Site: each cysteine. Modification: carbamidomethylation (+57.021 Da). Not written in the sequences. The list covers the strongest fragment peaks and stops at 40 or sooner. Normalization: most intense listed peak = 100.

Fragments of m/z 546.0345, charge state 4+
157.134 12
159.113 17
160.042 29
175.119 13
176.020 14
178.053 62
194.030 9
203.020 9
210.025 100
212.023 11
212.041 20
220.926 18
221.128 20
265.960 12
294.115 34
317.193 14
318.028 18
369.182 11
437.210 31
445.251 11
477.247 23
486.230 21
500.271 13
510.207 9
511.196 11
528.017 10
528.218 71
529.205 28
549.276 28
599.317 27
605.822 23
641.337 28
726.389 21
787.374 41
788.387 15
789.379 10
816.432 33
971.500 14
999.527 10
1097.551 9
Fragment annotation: b7 (787.374), y8 (816.432), y13++ (641.337), y11++ (549.276), b5 (599.317), y9++ (477.247), y12++ (605.822), y15++ (726.389), b4 (486.230), y3 (317.193), b9 (971.500), y1 (175.119), y4 (445.251), y11 (1097.551)
Peptide matches:
#1 VRDDLMGLAIGSHGSNIQAAR	very strong, 99%
Mods: none | Formula: C90H153N31O30S | Calculated monoisotopic mass: 2180.1120 Da | Mass error: -1.4 ppm | Share of listed intensity explained: 34% | Bond coverage: 12 of 20 | Protein match: Fragile X messenger ribonucleoprotein 1 homolog (Fmr1, Q9NFU0) | Position in protein: 228-248

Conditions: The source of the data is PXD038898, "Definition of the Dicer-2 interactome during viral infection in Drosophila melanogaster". The sample is from Drosophila melanogaster. The sample: material: whole adult flies; extract: anti-GFP immunoprecipitate. Digestion: trypsin. The instrument was Q Exactive.